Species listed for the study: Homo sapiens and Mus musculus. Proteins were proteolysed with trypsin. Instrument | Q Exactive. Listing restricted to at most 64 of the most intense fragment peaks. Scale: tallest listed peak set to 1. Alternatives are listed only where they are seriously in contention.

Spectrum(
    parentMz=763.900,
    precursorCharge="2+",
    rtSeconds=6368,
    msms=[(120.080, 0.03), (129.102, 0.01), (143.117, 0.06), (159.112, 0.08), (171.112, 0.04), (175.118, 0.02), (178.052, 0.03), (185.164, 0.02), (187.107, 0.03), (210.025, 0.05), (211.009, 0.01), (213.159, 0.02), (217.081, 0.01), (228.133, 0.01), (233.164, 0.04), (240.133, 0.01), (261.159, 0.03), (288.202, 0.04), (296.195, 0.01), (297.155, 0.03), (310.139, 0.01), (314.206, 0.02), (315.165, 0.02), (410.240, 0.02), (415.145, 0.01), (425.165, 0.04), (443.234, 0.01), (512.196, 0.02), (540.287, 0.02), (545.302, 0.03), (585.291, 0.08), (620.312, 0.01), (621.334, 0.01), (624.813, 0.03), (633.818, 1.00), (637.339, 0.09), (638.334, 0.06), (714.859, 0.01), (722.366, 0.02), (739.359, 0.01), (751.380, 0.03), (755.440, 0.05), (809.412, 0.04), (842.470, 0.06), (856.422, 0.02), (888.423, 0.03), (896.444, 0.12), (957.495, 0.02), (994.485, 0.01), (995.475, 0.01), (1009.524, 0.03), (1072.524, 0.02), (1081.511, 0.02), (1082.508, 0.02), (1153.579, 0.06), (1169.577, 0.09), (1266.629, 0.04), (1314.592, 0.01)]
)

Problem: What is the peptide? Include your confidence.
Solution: LFPPDDSPLPVSSR - 99%

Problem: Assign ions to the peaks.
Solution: [(120.08, "imm F"), (159.11, "int. VS-CO"), (175.12, "y1"), (187.11, "int. VS"), (233.16, "a2"), (261.16, "b2"), (310.14, "int. PPD"), (415.15, "int. PDDS"), (425.17, "int. PPDD"), (512.20, "int. PPDDS"), (545.30, "y5"), (585.29, "y11++"), (624.81, "y12-H2O++"), (633.82, "y12++"), (755.44, "y7"), (842.47, "y8"), (957.50, "y9"), (1072.52, "y10"), (1169.58, "y11"), (1266.63, "y12")]

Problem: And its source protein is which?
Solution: Serine/arginine-rich splicing factor 11 (SRSF11, Q05519, Homo sapiens), residues 64 to 77 (not unique: other genes encoding it, 1).

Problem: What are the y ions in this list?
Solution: y1, y5, y7, y8, y9, y10, y11 and y12.